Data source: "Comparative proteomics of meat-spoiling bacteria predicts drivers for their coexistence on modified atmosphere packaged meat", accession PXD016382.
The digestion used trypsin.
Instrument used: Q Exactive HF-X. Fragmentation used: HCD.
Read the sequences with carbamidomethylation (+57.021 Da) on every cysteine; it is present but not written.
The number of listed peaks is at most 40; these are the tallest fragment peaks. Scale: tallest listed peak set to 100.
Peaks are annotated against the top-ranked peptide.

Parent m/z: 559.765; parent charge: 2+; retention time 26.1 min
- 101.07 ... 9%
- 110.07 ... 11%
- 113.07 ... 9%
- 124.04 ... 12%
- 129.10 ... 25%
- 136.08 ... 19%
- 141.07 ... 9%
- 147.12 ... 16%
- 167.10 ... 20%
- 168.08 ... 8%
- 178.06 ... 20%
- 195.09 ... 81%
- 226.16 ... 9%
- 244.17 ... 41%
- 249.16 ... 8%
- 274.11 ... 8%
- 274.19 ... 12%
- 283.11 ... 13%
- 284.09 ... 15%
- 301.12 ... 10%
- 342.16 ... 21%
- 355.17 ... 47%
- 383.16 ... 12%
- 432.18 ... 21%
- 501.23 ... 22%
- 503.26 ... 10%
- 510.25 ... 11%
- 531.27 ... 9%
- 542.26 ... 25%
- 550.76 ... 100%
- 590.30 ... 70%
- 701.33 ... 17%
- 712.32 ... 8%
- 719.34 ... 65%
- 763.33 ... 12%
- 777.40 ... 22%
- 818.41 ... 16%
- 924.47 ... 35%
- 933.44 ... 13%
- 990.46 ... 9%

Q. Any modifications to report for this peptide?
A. None to report.

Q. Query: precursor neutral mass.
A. 1117.515 Da, found by subtracting 1.00728 from the m/z and multiplying the difference by 2.

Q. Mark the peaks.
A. 101.07 -> a1; 168.08 -> b2-H2O; 274.19 -> y2; 283.11 -> b3-H2O; 284.09 -> b3-NH3; 301.12 -> b3; 383.16 -> b4-NH3; 501.23 -> b9 2+; 503.26 -> y4; 550.76 -> prec-H2O 2+; 590.30 -> y5; 701.33 -> y6-H2O; 719.34 -> y6; 818.41 -> y7; 933.44 -> y8; 990.46 -> y9

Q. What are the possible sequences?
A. QGDVESNDRV - 0.99
Likely interfering peptide: GHFAGNQYPK/2 at m/z 559.78, with 147.12 -> y1; 195.09 -> b2; 244.17 -> y2; 342.16 -> b3; 712.32 -> b7; 777.40 -> y7; 924.47 -> y8